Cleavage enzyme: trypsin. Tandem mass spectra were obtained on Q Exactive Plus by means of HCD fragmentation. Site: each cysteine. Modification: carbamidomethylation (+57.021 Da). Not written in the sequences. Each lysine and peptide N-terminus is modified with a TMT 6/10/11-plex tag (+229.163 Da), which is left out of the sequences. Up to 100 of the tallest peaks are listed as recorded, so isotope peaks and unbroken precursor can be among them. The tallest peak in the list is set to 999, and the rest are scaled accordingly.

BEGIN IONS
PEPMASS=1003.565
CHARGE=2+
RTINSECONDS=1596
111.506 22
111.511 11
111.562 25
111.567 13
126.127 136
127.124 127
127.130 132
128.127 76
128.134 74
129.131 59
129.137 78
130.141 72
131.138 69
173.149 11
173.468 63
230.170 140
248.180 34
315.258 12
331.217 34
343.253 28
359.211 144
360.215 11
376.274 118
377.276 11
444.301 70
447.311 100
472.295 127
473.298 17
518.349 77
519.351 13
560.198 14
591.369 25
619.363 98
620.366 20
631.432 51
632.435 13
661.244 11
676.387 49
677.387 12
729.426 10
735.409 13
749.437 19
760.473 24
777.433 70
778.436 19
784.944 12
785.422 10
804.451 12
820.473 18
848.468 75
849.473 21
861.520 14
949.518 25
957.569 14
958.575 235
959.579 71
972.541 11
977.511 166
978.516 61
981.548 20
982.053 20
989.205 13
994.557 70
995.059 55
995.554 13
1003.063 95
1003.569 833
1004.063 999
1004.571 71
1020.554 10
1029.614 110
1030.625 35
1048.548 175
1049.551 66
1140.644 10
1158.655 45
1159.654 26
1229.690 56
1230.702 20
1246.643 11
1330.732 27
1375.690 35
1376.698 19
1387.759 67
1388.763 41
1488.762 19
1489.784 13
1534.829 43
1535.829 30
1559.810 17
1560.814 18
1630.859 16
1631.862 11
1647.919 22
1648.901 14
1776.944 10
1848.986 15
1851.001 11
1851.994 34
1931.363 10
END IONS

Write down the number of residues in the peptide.
Residue count: 15.

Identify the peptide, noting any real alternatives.
ELFGTAEAPTELAAK
P(correct): 99%

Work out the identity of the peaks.
376.274 is y1, 447.311 is y2, 518.349 is y3, 631.432 is y4, 760.473 is y5, 861.520 is y6, 958.575 is y7, 1029.614 is y8, 1158.655 is y9, 1229.690 is y10, 1330.732 is y11, 1387.759 is y12, 1534.829 is y13, 1647.919 is y14, 359.211 is b1, 472.295 is b2, 619.363 is b3, 676.387 is b4, 777.433 is b5, 848.468 is b6, 977.511 is b7, 1048.548 is b8, 1246.643 is b10, 1375.690 is b11, 1488.762 is b12, 1559.810 is b13, 1630.859 is b14, 1140.644 is y9-H2O, 331.217 is a1, 444.301 is a2, 591.369 is a3, 749.437 is a5, 820.473 is a6, 949.518 is a7, 1020.554 is a8, 994.557 is precursor-H2O²⁺, 230.170 is tag ion, 126.127 is tag reporter, 127.124 is tag reporter, 127.130 is tag reporter, 128.127 is tag reporter, 128.134 is tag reporter, 129.131 is tag reporter, 129.137 is tag reporter, 130.141 is tag reporter, 131.138 is tag reporter, 360.215 is b1 isotope, 377.276 is y1 isotope, 473.298 is b2 isotope, 519.351 is y3 isotope, 620.366 is b3 isotope, 632.435 is y4 isotope, 677.387 is b4 isotope, 778.436 is b5 isotope, 849.473 is b6 isotope, 959.579 is y7 isotope, 978.516 is b7 isotope, 995.059 is precursor-H2O²⁺ isotope, 995.554 is precursor-H2O²⁺ 2nd isotope, 1030.625 is y8 isotope, 1049.551 is b8 isotope, 1159.654 is y9 isotope, 1230.702 is y10 isotope, 1376.698 is b11 isotope, 1388.763 is y12 isotope, 1535.829 is y13 isotope, 1560.814 is b13 isotope, 1631.862 is b14 isotope

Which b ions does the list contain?
b1, b2, b3, b4, b5, b6, b7, b8, b10, b11, b12, b13 and b14.